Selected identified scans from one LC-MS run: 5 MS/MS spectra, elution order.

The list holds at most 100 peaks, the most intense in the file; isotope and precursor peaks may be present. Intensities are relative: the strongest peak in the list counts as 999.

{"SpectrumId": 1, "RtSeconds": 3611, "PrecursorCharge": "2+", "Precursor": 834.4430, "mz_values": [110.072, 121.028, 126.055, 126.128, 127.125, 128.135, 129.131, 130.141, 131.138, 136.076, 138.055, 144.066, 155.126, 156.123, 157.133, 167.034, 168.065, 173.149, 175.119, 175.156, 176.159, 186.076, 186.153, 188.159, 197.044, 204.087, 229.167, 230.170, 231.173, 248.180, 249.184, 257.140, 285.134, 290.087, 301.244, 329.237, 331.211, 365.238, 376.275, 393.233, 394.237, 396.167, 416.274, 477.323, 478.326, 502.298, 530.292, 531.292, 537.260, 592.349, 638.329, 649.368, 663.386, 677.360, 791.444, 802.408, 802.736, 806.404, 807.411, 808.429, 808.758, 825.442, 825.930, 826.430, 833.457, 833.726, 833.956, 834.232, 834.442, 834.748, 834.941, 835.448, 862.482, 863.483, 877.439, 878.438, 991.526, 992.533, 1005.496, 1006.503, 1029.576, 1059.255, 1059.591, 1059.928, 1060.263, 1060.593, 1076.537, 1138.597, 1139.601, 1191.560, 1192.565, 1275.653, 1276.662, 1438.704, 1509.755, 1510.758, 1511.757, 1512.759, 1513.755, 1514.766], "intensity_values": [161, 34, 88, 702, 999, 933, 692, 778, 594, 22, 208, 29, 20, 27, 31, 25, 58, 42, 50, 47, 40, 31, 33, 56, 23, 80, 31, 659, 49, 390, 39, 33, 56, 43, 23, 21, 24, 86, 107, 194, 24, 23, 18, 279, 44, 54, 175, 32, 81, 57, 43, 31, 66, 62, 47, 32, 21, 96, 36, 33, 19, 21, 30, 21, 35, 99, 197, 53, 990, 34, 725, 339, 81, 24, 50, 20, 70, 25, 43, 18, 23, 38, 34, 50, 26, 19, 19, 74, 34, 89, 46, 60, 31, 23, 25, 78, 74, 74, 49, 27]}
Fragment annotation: 110.072 is H immonium, 126.128 is reporter, 127.125 is reporter, 128.135 is reporter, 129.131 is reporter, 130.141 is reporter, 131.138 is reporter, 136.076 is Y immonium, 230.170 is tag ion, 231.173 is tag ion isotope, 257.140 is int HF-CO, 285.134 is int HF, 365.238 is a1, 376.275 is y1, 393.233 is b1, 394.237 is b1 isotope, 477.323 is y2, 478.326 is y2 isotope, 502.298 is a2, 530.292 is b2, 531.292 is b2 isotope, 592.349 is y3, 638.329 is y9 2+, 649.368 is a3, 663.386 is y4, 677.360 is b3, 791.444 is y5, 806.404 is b4, 807.411 is b4 isotope, 825.442 is precursor-H2O 2+, 825.930 is precursor-NH3 2+, 826.430 is precursor-NH3 2+ isotope, 834.442 is precursor 2+, 834.941 is precursor 2+ isotope, 835.448 is precursor 2+ 2nd isotope, 862.482 is y6, 863.483 is y6 isotope, 877.439 is b5, 878.438 is b5 isotope, 991.526 is y7, 992.533 is y7 isotope, 1005.496 is b6, 1006.503 is b6 isotope, 1076.537 is b7, 1138.597 is y8, 1139.601 is y8 isotope, 1191.560 is b8, 1192.565 is b8 isotope, 1275.653 is y9, 1276.662 is y9 isotope
Best match: (tmt)-YHFEAQADTK(tmt) (0.99)
Precursor mass error: -0.4 ppm
Explained intensity: 79%
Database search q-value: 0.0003
Protein's organism: Bos taurus

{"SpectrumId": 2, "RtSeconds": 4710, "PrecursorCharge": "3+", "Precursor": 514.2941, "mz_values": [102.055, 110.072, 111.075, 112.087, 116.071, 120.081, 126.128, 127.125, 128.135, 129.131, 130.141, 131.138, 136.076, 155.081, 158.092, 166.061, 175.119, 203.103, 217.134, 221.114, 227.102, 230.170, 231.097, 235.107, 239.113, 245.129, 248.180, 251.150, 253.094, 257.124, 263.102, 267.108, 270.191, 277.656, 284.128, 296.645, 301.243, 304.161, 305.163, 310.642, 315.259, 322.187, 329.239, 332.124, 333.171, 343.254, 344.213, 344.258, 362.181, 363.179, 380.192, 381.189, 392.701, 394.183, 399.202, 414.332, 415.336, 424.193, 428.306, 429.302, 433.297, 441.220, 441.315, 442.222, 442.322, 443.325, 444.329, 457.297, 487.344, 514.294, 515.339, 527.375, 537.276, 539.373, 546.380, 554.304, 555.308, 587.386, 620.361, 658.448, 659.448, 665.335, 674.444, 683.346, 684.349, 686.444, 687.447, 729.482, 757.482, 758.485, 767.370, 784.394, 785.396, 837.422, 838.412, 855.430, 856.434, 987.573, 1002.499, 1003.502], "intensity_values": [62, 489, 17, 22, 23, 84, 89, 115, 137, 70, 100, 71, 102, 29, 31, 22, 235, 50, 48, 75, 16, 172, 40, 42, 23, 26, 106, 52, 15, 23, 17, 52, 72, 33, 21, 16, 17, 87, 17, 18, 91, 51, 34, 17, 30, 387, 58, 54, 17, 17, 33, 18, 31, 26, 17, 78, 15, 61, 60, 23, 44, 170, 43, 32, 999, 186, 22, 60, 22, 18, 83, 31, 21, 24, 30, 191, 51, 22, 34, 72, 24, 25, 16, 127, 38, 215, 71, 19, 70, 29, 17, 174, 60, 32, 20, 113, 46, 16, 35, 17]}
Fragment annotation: 102.055 is E immonium, 110.072 is H immonium, 111.075 is H immonium isotope, 112.087 is R-NH3 immonium, 120.081 is F immonium, 126.128 is reporter, 127.125 is reporter, 128.135 is reporter, 129.131 is reporter, 130.141 is reporter, 131.138 is reporter, 158.092 is y1-NH3, 175.119 is y1, 203.103 is int TE-CO, 217.134 is int PF-CO, 221.114 is y3 2+, 230.170 is tag ion, 231.097 is int TE, 239.113 is int HE-CO, 245.129 is int PF, 251.150 is int LH, 267.108 is int HE, 277.656 is y4 2+, 304.161 is y2, 305.163 is y2 isotope, 315.259 is a1, 333.171 is y5-H2O 2+, 343.254 is b1, 344.258 is b1 isotope, 362.181 is int ELH-H2O, 380.192 is int ELH, 392.701 is y6 2+, 414.332 is a2, 415.336 is a2 isotope, 424.193 is y3-NH3, 441.220 is y3, 442.222 is y3 isotope, 442.322 is b2, 443.325 is b2 isotope, 444.329 is b2 2nd isotope, 514.294 is precursor 3+, 537.276 is y4-NH3, 539.373 is b3, 554.304 is y4, 555.308 is y4 isotope, 658.448 is a4, 659.448 is a4 isotope, 665.335 is y5-H2O, 683.346 is y5, 684.349 is y5 isotope, 686.444 is b4, 687.447 is b4 isotope, 729.482 is a5, 757.482 is b5, 758.485 is b5 isotope, 767.370 is y6-NH3, 784.394 is y6, 785.396 is y6 isotope, 837.422 is y7-H2O, 838.412 is y7-NH3, 855.430 is y7, 856.434 is y7 isotope, 987.573 is b7, 1002.499 is y8, 1003.502 is y8 isotope
Best match: (tmt)-LVPFATELHER (0.99)
Precursor mass error: -0.5 ppm
Explained intensity: 83%
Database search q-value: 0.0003
Protein's organism: Bos taurus

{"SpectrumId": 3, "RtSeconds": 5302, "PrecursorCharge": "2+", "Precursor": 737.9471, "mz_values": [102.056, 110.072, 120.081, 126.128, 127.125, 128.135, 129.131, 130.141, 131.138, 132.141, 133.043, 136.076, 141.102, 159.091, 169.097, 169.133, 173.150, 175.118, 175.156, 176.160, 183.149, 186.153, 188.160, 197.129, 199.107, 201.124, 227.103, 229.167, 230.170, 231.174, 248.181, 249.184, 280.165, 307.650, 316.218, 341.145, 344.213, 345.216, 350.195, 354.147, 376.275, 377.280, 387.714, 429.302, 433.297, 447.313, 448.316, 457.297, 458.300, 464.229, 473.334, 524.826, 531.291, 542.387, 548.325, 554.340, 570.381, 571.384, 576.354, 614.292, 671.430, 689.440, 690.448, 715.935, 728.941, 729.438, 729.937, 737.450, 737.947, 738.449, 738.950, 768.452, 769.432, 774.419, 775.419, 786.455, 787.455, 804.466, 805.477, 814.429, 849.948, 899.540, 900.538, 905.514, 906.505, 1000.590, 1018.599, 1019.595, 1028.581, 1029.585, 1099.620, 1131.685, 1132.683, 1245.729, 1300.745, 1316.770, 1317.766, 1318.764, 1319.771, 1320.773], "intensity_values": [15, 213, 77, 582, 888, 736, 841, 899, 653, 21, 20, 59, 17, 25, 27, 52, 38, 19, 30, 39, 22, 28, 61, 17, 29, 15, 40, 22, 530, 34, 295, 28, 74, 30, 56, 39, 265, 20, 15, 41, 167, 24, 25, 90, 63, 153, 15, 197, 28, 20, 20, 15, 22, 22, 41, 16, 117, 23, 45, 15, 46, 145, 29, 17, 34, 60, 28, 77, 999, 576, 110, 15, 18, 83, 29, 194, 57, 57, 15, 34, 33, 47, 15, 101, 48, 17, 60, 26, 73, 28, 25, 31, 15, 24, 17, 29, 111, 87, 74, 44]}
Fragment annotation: 102.056 is E immonium, 126.128 is reporter, 127.125 is reporter, 128.135 is reporter, 129.131 is reporter, 130.141 is reporter, 131.138 is reporter, 132.141 is reporter isotope, 230.170 is tag ion, 231.174 is tag ion isotope, 316.218 is a1, 344.213 is b1, 345.216 is b1 isotope, 376.275 is y1, 377.280 is y1 isotope, 429.302 is a2, 447.313 is y2, 448.316 is y2 isotope, 457.297 is b2, 458.300 is b2 isotope, 542.387 is a3, 570.381 is b3, 571.384 is b3 isotope, 576.354 is y3, 671.430 is b4, 689.440 is y4, 690.448 is y4 isotope, 728.941 is precursor-H2O 2+, 729.438 is precursor-NH3 2+, 729.937 is precursor-NH3 2+ isotope, 737.947 is precursor 2+, 738.449 is precursor 2+ isotope, 738.950 is precursor 2+ 2nd isotope, 768.452 is b5-H2O, 769.432 is b5-NH3, 786.455 is b5, 787.455 is b5 isotope, 804.466 is y5, 805.477 is y5 isotope, 899.540 is b6, 900.538 is b6 isotope, 905.514 is y6, 1000.590 is y7-H2O, 1018.599 is y7, 1019.595 is y7 isotope, 1028.581 is b7, 1029.585 is b7 isotope, 1099.620 is b8, 1131.685 is y8, 1132.683 is y8 isotope
Best match: (tmt)-NLLTDLEAK(tmt) (0.99)
Precursor mass error: -0.8 ppm
Explained intensity: 80%
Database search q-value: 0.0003
Protein's organism: Bos taurus

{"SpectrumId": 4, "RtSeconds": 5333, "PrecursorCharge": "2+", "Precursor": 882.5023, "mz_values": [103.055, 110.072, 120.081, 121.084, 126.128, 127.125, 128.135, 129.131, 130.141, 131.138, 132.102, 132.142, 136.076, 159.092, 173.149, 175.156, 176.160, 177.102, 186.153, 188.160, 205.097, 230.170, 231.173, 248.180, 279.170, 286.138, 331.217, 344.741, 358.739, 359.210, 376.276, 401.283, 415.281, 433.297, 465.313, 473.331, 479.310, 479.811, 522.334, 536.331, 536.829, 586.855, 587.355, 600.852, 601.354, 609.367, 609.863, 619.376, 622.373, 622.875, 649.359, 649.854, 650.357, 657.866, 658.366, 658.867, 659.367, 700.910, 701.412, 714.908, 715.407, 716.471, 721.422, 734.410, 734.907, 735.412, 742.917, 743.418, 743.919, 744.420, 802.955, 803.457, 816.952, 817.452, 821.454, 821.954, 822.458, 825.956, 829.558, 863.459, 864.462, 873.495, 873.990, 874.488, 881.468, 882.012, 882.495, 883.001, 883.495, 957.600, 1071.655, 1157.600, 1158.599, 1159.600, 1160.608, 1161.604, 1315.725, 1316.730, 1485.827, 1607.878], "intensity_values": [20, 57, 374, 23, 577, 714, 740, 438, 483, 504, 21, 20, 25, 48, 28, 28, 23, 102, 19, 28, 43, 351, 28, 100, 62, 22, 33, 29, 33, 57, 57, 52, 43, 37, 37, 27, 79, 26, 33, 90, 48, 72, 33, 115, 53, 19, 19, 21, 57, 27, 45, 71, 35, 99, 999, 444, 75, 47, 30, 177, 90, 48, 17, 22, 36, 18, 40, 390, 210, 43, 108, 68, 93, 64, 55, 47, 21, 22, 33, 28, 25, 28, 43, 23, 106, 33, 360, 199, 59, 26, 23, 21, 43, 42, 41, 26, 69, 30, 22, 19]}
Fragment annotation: 120.081 is F immonium, 121.084 is F immonium isotope, 126.128 is reporter, 127.125 is reporter, 128.135 is reporter, 129.131 is reporter, 130.141 is reporter, 131.138 is reporter, 132.102 is y1, 132.142 is reporter isotope, 177.102 is int GF-CO, 205.097 is int GF, 230.170 is tag ion, 231.173 is tag ion isotope, 279.170 is y2, 286.138 is int DLG, 331.217 is a1, 359.210 is b1, 536.331 is b5 2+, 536.829 is b5 2+ isotope, 600.852 is b6 2+, 601.354 is b6 2+ isotope, 649.359 is b7-H2O 2+, 649.854 is b7-NH3 2+, 650.357 is b7-NH3 2+ isotope, 658.366 is b7 2+, 658.867 is b7 2+ isotope, 659.367 is b7 2+ 2nd isotope, 714.908 is b8 2+, 715.407 is b8 2+ isotope, 716.471 is b2, 734.410 is b9-H2O 2+, 734.907 is b9-NH3 2+, 735.412 is b9-NH3 2+ isotope, 743.418 is b9 2+, 743.919 is b9 2+ isotope, 744.420 is b9 2+ 2nd isotope, 816.952 is b10 2+, 817.452 is b10 2+ isotope, 829.558 is b3, 873.495 is precursor-H2O 2+, 873.990 is precursor-NH3 2+, 874.488 is precursor-NH3 2+ isotope, 882.495 is precursor 2+, 883.001 is precursor 2+ isotope, 883.495 is precursor 2+ 2nd isotope, 1071.655 is b5, 1315.725 is b7, 1316.730 is b7 isotope, 1485.827 is b9
Best match: (tmt)-EK(tmt)LQNEDLGFL (0.99)
Precursor mass error: +1.7 ppm
Explained intensity: 81%
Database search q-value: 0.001
Protein's organism: Bos taurus

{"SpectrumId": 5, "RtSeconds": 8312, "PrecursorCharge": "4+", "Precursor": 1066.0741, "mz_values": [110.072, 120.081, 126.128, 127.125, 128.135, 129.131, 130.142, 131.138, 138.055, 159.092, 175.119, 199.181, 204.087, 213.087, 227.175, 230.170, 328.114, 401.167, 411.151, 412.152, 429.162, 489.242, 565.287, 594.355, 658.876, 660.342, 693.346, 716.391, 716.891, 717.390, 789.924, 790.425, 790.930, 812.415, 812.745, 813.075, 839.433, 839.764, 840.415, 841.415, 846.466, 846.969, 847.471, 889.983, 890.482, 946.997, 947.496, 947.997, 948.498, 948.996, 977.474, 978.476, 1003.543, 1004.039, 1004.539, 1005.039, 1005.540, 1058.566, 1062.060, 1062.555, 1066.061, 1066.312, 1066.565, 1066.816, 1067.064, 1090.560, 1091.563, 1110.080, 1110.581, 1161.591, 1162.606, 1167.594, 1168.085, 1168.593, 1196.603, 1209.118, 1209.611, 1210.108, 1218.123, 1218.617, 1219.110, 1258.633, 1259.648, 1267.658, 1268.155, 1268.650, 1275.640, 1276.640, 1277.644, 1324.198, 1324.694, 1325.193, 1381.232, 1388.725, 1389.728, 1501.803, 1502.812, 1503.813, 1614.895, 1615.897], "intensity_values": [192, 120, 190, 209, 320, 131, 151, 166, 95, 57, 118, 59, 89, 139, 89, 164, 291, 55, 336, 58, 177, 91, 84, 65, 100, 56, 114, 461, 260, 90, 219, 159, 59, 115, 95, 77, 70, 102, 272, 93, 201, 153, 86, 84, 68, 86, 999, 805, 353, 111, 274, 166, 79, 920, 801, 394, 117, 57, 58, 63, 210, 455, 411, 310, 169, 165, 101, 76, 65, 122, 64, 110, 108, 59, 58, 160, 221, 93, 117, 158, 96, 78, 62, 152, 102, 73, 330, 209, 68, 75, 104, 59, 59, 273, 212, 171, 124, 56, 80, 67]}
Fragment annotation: 110.072 is H immonium, 120.081 is F immonium, 126.128 is reporter, 127.125 is reporter, 128.135 is reporter, 129.131 is reporter, 130.142 is reporter, 131.138 is reporter, 159.092 is W immonium, 175.119 is y1, 199.181 is int LL-CO, 213.087 is int PD, 227.175 is int LL, 230.170 is tag ion, 328.114 is int PDD, 429.162 is int PDDT, 489.242 is y7 2+, 565.287 is y4, 594.355 is b7 2+, 658.876 is b8 2+, 660.342 is b4, 693.346 is y5, 716.391 is b9 2+, 716.891 is b9 2+ isotope, 717.390 is b9 2+ 2nd isotope, 789.924 is b10 2+, 790.425 is b10 2+ isotope, 790.930 is b10 2+ 2nd isotope, 840.415 is y6, 841.415 is y6 isotope, 846.466 is b11 2+, 846.969 is b11 2+ isotope, 847.471 is b11 2+ 2nd isotope, 889.983 is b12 2+, 890.482 is b12 2+ isotope, 947.496 is b13 2+, 947.997 is b13 2+ isotope, 948.498 is b13 2+ 2nd isotope, 948.996 is b13 2+ 3rd isotope, 977.474 is y7, 978.476 is y7 isotope, 1004.039 is b14 2+, 1004.539 is b14 2+ isotope, 1005.039 is b14 2+ 2nd isotope, 1005.540 is b14 2+ 3rd isotope, 1090.560 is y8, 1091.563 is y8 isotope, 1110.080 is b16 2+, 1110.581 is b16 2+ isotope, 1161.591 is y9, 1167.594 is b17 2+, 1168.085 is b17 2+ isotope, 1168.593 is b17 2+ 2nd isotope, 1209.118 is b18-H2O 2+, 1209.611 is b18-H2O 2+ isotope, 1210.108 is b18-H2O 2+ 2nd isotope, 1218.123 is b18 2+, 1218.617 is b18 2+ isotope, 1219.110 is b18 2+ 2nd isotope, 1267.658 is b19 2+, 1268.155 is b19 2+ isotope, 1268.650 is b19 2+ 2nd isotope, 1275.640 is y10, 1276.640 is y10 isotope, 1277.644 is y10 2nd isotope, 1324.198 is b20 2+, 1324.694 is b20 2+ isotope, 1325.193 is b20 2+ 2nd isotope, 1388.725 is y11, 1389.728 is y11 isotope, 1501.803 is y12, 1502.812 is y12 isotope, 1503.813 is y12 2nd isotope, 1614.895 is y13, 1615.897 is y13 isotope
Best match: (tmt)-EATEGK(tmt)IEDFLSDLPDDTVLLLLNAIHFQGFWR (0.99)
Precursor mass error: +3.8 ppm
Explained intensity: 81%
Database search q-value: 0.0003
Protein's organism: Bos taurus

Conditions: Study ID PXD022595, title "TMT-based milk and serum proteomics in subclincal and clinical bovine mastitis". Organism of origin: Bos taurus. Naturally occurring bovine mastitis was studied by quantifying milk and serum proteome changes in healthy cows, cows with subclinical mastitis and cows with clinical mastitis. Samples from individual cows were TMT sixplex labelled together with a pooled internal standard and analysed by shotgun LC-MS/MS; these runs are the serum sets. Conditions of this sample: material: serum. Digestion protease: trypsin. Spectra from Q Exactive.